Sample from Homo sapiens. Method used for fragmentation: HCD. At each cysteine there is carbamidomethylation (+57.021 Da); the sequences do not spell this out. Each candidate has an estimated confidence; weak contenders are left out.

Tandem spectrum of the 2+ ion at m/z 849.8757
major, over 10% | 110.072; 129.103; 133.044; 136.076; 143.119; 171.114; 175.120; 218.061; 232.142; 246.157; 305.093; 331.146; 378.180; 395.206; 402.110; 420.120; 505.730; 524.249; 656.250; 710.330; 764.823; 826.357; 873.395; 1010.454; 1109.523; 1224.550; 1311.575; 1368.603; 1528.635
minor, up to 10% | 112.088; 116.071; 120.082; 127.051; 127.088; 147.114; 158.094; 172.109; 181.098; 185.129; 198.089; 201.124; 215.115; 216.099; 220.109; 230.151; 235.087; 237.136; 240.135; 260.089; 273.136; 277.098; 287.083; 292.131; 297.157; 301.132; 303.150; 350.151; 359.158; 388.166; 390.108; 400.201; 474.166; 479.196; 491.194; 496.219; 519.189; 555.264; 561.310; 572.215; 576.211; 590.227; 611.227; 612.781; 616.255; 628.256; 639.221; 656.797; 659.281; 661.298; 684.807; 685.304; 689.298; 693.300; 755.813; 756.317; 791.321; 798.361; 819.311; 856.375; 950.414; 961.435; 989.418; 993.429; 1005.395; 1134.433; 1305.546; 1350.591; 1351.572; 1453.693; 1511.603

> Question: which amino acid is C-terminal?
The residue is arginine (R).

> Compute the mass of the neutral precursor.
From (m/z − 1.00728) × 2 we get 1697.737 Da.

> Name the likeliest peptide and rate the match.
1. GICGSDVHYWEYGR 0.99

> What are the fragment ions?
- 873.395: y6
- 1010.454: y7
- 133.044: imm. C(cam)
- 143.119: a2
- 710.330: y5
- 395.206: y3
- 420.120: internal CGSD
- 1368.603: y11
- 1109.523: y8
- 524.249: y4
- 110.072: imm. H
- 175.120: y1
- 505.730: y7^2
- 764.823: y12^2
- 1224.550: y9
- 171.114: b2
- 1528.635: y12
- 232.142: y2
- 305.093: internal CGS
- 136.076: imm. Y
- 218.061: internal CG
- 331.146: b3
- 826.357: b8
- 1311.575: y10
- 378.180: y3-17
- 798.361: a8
- 301.132: internal HY
- 989.418: b9
- 273.136: internal HY-28
- 756.317: y12-18^2 iso1
- 479.196: internal YWE
- 237.136: internal VH
- 400.201: internal VHY
- 993.429: y7-17
- 685.304: y11^2 iso1
- 684.807: y11^2
- 755.813: y12-18^2
- 555.264: y8^2
- 112.088: imm. R-17
- 616.255: internal HYWE
- 590.227: b6
- 158.094: y1-17
- 215.115: y2-17
- 287.083: internal CGS-18
- 359.158: internal GSDV
- 303.150: a3
- 1511.603: y12-17
- 689.298: b7
- 572.215: b6-18
- 661.298: a7
- 856.375: y6-17
- 260.089: internal GSD
- 388.166: b4
- 693.300: y5-17
- 1351.572: y11-17
- 350.151: internal YW
- 1350.591: y11-18
- 612.781: y9^2

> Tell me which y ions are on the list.
y1, y2, y3, y4, y5, y6, y7, y8, y9, y10, y11 and y12.

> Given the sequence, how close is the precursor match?
Taking 849.8701 as the calculated m/z, the error equals +6.6 ppm.